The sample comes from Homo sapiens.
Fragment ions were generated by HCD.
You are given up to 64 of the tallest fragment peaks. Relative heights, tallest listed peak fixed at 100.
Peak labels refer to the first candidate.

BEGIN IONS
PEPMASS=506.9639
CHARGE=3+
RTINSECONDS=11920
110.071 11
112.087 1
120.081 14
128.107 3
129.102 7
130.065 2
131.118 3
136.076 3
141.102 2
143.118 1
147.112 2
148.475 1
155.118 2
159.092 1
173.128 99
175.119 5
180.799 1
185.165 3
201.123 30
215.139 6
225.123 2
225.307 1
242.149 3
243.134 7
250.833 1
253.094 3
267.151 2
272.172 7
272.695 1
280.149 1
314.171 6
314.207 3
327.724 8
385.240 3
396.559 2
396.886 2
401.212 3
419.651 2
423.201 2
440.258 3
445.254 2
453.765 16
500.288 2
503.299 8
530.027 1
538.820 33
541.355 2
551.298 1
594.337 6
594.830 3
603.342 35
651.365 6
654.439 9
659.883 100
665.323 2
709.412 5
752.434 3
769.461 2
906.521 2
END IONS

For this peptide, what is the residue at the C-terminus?
It is arginine (R).

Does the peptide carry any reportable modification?
No, nothing to report.

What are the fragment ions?
y(1) 175.12, y(2) 272.17, y(4) 541.36, y(5) 654.44, y(5)++ 327.72, y(6) 769.46, y(6)++ 385.24, y(7) 906.52, y(7)++ 453.77, y(8)++ 503.30, y(9)++ 538.82, y(10)++ 603.34, y(11)++ 659.88, y(11)+++ 440.26, y(12)++ 709.41, b(2) 201.12, b(3) 314.21, y(6)-NH3 752.43, y(7)-NH3++ 445.25, y(10)-H2O++ 594.34, y(10)-NH3++ 594.83, y(11)-NH3++ 651.37, a(2) 173.13, LE-CO internal 215.14, LE-H2O internal 225.12, LE internal 243.13, HD internal 253.09, LEA internal 314.17, AVHD internal 423.20, imm. H 110.07, imm. R-NH3 112.09

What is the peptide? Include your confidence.
TVLEAVHDLLRPR [0.99]